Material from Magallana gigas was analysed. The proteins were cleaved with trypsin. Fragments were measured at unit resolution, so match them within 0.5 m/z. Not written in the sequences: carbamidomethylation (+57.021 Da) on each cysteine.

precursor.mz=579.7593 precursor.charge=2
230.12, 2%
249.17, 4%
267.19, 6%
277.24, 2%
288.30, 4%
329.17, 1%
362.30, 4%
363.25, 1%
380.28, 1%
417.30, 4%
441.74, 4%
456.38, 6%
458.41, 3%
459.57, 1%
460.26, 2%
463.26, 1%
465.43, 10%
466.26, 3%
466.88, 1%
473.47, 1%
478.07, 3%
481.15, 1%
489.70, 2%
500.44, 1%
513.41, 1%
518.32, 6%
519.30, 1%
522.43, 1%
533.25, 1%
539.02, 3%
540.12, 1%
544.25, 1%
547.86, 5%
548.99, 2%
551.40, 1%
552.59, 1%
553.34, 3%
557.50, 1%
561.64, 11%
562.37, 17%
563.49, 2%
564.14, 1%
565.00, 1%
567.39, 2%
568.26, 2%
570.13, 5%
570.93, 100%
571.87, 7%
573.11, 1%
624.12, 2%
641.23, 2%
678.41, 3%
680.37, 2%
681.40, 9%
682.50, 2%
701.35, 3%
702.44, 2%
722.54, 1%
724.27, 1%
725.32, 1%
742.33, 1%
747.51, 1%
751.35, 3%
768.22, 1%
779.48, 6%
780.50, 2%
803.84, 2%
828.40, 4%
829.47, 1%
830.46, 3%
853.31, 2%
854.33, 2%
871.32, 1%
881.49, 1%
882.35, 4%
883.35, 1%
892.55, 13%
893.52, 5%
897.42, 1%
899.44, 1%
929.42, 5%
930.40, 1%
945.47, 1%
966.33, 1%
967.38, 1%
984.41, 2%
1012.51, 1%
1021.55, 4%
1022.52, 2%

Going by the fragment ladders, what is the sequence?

With a charge of 2+, the precursor at m/z 579.7593 amounts to 1157.504 Da as a neutral molecule.

y series from the C-terminal end, starting value H2O + H+ (19.018):
y2 288.30: +269.28 = perhaps L/I + R (order unknown)
y3 417.30: +129.00 = E
y4 518.32: +101.02 = T
y5 681.40: +163.08 = Y
y6 828.40: +147.00 = tentatively F, or M(+15.99)
y7 929.42: +101.02 = T
Last y ion to whole peptide (MH+): 229.09 = perhaps D + N, or K/Q + T (order unknown)

In the b series, reading runs from the N-terminus and begins at a proton (1.007):
b? 478.07: +477.06 = unidentified residues
b? 641.23: +163.16 = Y
b? 984.41: +343.18 = unidentified residues
From the final b ion to the whole peptide (MH+ minus water): 156.09 = R

Joining the ladders at b 984.41 and y 288.30: 113.19 = L/I

From these steps alone: (229.09 Da)T(147.00 Da)YTELR. Any L could be I.

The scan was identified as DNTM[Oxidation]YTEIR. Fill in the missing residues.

229.09 = DN (calculated 229.070)
147.00 = M[Oxidation] (calculated 147.035)
The whole peptide comes to 1157.502 Da, against 1157.504 measured.

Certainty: very high, 99%
Annotated peaks:
mz,ion
570.93,parent-H2O++
465.43,y7++
681.40,y5
518.32,y4
929.42,y7
828.40,y6
417.30,y3
288.30,y2
478.07,b4
641.23,b5
984.41,b8
854.33,b7-NH3
853.31,b7-H2O
682.50,y5 iso1
930.40,y7 iso1
519.30,y4 iso1
829.47,y6 iso1